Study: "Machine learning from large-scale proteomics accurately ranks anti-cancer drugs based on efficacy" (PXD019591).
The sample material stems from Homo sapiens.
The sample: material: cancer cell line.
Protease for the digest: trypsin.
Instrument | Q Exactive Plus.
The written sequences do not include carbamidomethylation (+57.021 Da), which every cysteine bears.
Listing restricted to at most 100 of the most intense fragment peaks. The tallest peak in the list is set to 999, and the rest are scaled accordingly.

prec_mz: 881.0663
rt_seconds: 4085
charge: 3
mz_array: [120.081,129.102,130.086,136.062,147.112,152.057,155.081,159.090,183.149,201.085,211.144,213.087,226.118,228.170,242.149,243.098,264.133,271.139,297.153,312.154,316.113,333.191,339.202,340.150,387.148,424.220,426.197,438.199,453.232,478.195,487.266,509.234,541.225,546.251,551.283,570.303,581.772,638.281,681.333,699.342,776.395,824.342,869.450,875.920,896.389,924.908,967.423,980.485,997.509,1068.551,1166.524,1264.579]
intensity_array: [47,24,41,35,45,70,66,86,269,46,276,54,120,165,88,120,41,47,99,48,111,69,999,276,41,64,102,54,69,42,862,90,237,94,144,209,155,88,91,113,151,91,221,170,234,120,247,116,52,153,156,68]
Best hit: (ac)-AEPLQPDPGAAEDAAAQAVET(ph)PGWK
Reliability: secure
Modified residues: acetylation on the N-terminus and phosphorylation on T21
Elemental formula: C112H170N29O43P
Precursor error: +1.0 ppm
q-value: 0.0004
Protein: Heme-binding protein 2 (HEBP2, Q9Y5Z4)
Position in protein: 2-26
Labelled peaks:
- 147.112: y1
- 333.191: y2
- 487.266: y4
- 896.389: y7
- 967.423: y8
- 1166.524: y10
- 924.908: y18 2+
- 1264.579: y24 2+
- 243.098: b2
- 340.150: b3
- 453.232: b4
- 129.102: y1-H2O
- 130.086: y1-NH3
- 570.303: y5-H3PO4
- 699.342: y6-H3PO4
- 869.450: y8-H3PO4
- 997.509: y9-H3PO4
- 1068.551: y10-H3PO4
- 875.920: y18-H3PO4 2+
- 312.154: a3
- 155.081: internal-PG
- 183.149: internal-PL-CO
- 201.085: internal-AE
- 211.144: internal-PL
- 213.087: internal-PD
- 226.118: internal-QP
- 242.149: internal-LQ
- 271.139: internal-AAQ
- 297.153: internal-PGAA
- 316.113: internal-AED
- 339.202: internal-PLQ
- 387.148: internal-AAED
- 426.197: internal-PGAAE
- 438.199: internal-QPDP
- 509.234: internal-PDPGAA
- 541.225: internal-PGAAED
- 551.283: internal-PLQPD
- 159.090: imm(W)